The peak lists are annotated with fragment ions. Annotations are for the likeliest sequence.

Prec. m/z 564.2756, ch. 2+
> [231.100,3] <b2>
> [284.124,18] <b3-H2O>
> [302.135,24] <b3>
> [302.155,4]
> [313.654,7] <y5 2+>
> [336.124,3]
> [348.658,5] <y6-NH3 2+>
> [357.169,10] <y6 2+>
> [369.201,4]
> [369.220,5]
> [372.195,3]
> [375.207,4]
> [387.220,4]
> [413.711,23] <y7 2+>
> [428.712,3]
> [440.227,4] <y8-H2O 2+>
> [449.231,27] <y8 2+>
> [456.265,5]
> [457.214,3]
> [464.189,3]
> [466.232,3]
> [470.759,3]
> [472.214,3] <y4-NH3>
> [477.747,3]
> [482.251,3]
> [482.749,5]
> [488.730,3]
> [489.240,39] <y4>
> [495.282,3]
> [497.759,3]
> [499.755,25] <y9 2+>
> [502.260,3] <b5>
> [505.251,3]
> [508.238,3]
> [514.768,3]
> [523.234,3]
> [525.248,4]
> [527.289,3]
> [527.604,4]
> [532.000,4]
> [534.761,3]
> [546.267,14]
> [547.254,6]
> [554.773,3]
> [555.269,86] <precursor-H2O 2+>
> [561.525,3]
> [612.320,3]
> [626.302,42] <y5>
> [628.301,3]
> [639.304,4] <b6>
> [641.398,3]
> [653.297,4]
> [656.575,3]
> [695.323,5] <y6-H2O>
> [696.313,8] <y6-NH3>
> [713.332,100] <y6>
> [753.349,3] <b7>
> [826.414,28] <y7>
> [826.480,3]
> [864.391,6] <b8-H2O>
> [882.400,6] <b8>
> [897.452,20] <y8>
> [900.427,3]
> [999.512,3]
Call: ETAISHNEAR 99%
Formula: C45H74N16O18
Calculated mass: 1126.5367 Da
Precursor mass error: -0.0 ppm
Intensity explained: 78%
Protein: Peptidyl-prolyl cis-trans isomerase (CE91St7_17050, A0A076II47)
Position in protein: 41-50
Order taken from the database: A9-R10

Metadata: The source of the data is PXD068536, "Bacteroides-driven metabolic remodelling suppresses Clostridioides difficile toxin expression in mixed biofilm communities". organism=Phocaeicola dorei CL02T00C15. Conditions of this sample: strain: CL02T00C15; medium: SAB+ broth. The peptides come from proteins digested with trypsin. Instrument of acquisition: timsTOF Pro.